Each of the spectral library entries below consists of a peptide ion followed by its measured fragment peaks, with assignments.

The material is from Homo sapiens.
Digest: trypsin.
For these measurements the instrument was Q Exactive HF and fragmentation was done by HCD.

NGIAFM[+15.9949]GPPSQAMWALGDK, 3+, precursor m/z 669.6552
[172.071,100] [b2]
[503.281,76] [y5]
[285.156,73] [b3]
[159.091,70] [immonium W]
[689.362,68] [y6]
[432.245,62] [y4]
[319.161,61] [y3]
[175.119,58]
[891.429,52]
[796.397,47]
[820.402,44] [y7]
[879.462,44]
[718.288,43]
[560.279,40]
[147.112,38] [y1]
[880.454,38]
[1203.580,36] [y11]
[629.373,35]
[849.326,33]
[226.119,30]
[604.250,27]
[516.287,26]
[389.163,25] [internal AMW]
[155.081,24] [internal GP]
[1106.520,23] [y10]
[821.345,23]
[650.820,23] [y12^2]
[1008.488,22]
[185.092,22] [internal PS]
[171.112,21] [internal GI]
[197.128,21]
[1002.466,20] [y9-NH3]
[240.134,20]
[707.312,20] [b7]
[246.156,19]
[228.134,19]
[215.139,18]
[492.239,18]
[1204.569,18]
[242.149,18] [internal GIA]
How sure: 0.99

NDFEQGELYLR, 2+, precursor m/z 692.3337
[750.415,100] [y6]
[878.473,95] [y7]
[1007.515,94] [y8]
[230.077,81] [b2]
[186.087,69] [internal QG]
[175.119,65] [y1]
[285.155,51]
[377.145,49] [b3]
[628.306,46]
[1154.583,41] [y9]
[564.351,37] [y4]
[861.450,36] [y7-NH3]
[202.082,33] [a2]
[277.116,31] [internal FE]
[212.276,27]
[451.267,26] [y3]
[235.108,23]
[989.506,23] [y8-H2O]
[184.072,23]
[560.279,21]
[288.203,18] [y2]
[860.460,17] [y7-H2O]
[242.150,17]
[158.092,16] [y1-NH3]
[185.056,16]
[249.123,15] [internal FE-CO]
[276.133,14]
[1280.601,14]
[246.157,13]
[972.486,13]
[360.118,12] [b3-NH3]
[278.124,12]
[159.092,12]
[434.241,11] [y3-NH3]
[1094.522,11]
[318.108,10]
[300.152,10]
[332.123,10]
[503.256,10]
[342.108,10]
How sure: 0.99

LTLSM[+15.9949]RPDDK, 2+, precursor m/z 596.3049
[187.144,100] [a2]
[913.470,69] [y8-CH4SO]
[800.390,63] [y7-CH4SO]
[215.139,50] [b2]
[262.139,45] [y2]
[864.377,43] [y7]
[197.128,32] [b2-H2O]
[213.124,31]
[147.113,31] [y1]
[977.455,30]
[1014.510,30]
[914.462,26]
[213.150,25]
[152.107,19]
[866.462,17]
[654.284,16]
[539.762,15] [y9^2]
[767.363,15]
[713.356,15] [y6-CH4SO]
[652.339,15]
[175.119,14]
[489.238,14] [y8^2]
[1078.501,14] [y9]
[457.237,12] [y8-CH4SO^2]
[785.373,11]
[310.214,11] [b3-H2O]
[302.846,11]
[579.246,10]
[981.489,10] [b9-CH4SO]
[630.312,10] [y5]
[226.117,10]
[507.767,10]
[831.356,10]
[777.353,9] [y6]
[456.208,9] [y4-H2O]
[564.303,9] [p-CH4SO^2]
[817.390,9]
[432.695,9] [y7^2]
[875.386,8]
[158.093,8]
How sure: 0.99

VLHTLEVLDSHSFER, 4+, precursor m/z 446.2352
[538.262,100] [y4]
[360.028,50]
[877.379,45] [y7]
[762.352,45] [y6]
[251.150,40] [internal LH]
[175.119,40] [y1]
[338.163,35] [y5^2]
[381.679,33] [y6^2]
[743.429,29]
[301.187,28]
[495.736,27] [y8^2]
[628.403,26]
[225.098,26] [internal SH]
[439.193,25] [y7^2]
[350.218,25] [b3]
[187.144,23] [internal TL-CO]
[675.305,22]
[239.114,22] [internal HT]
[693.394,21] [b6]
[990.464,21] [y8]
[201.123,20] [internal EV-CO]
[359.028,18]
[185.165,18] [a2]
[515.318,17]
[451.229,17] [y3]
[235.107,16] [internal SF]
[268.681,16]
[229.118,15] [internal EV]
[183.113,14]
[215.139,14] [internal TL]
[166.061,14]
[352.196,13] [internal LHT]
[433.255,13] [b4-H2O]
[217.097,13] [internal SF-H2O]
[329.158,13] [y5-H2O^2]
[244.165,13]
[372.674,13] [y6-H2O^2]
[744.449,13]
[678.394,11]
[234.124,11]
How sure: 0.99

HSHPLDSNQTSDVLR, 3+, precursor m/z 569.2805
[589.330,100] [y5]
[212.254,88]
[690.378,79] [y6]
[175.119,77] [y1]
[314.135,69]
[272.653,66]
[387.270,58] [y3]
[362.157,57] [b3]
[326.135,48]
[344.156,38] [internal NQT]
[183.149,34] [internal PL-CO]
[225.099,33] [b2]
[502.295,28] [y4]
[169.097,26]
[240.134,25]
[691.372,25]
[801.407,24] [y7-NH3]
[244.165,24]
[818.432,21] [y7]
[288.202,19] [y2]
[298.139,19]
[827.469,19]
[147.112,19]
[326.172,19] [internal PLD]
[271.176,18] [y2-NH3]
[344.668,16]
[756.438,15]
[200.140,15]
[687.316,15] [b6]
[552.275,14]
[350.145,14]
[909.392,13]
[158.093,13] [y1-NH3]
[685.393,13]
[774.350,11] [b7]
[211.144,11] [internal PL]
[1100.472,11] [b10-NH3]
[1134.524,11] [y10]
[453.217,11]
[311.169,11]
How sure: 0.99

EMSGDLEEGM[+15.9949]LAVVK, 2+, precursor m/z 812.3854
[260.088,100] [internal SGD]
[233.095,80] [a2]
[185.092,69]
[167.082,42]
[246.181,38] [y2]
[502.155,36] [b5-H2O]
[862.471,33] [y8]
[927.514,32] [y9-CH4SO]
[991.514,32] [y9]
[147.113,32] [y1]
[733.427,30] [y7]
[798.474,28] [y8-CH4SO]
[416.287,28] [y4]
[345.249,26] [y3]
[669.429,25] [y7-CH4SO]
[330.112,24] [b3-H2O]
[1299.672,19] [y13-CH4SO]
[243.081,18] [b2-H2O]
[529.371,17] [y5]
[1040.602,16] [y10-CH4SO]
[312.101,16]
[369.123,15]
[299.139,14]
[145.061,14] [internal SG]
[1104.602,13] [y10]
[201.123,13]
[243.133,13] [internal LE]
[500.218,12]
[518.228,11]
[484.139,11]
[327.130,10]
[1212.651,10] [y12-CH4SO]
[387.133,10] [b4-H2O]
[1363.688,10] [y13]
[973.500,9] [y9-H2O]
[341.128,9]
[617.296,9]
[488.254,8]
[445.140,8]
[391.127,8] [internal MSGD]
How sure: 0.99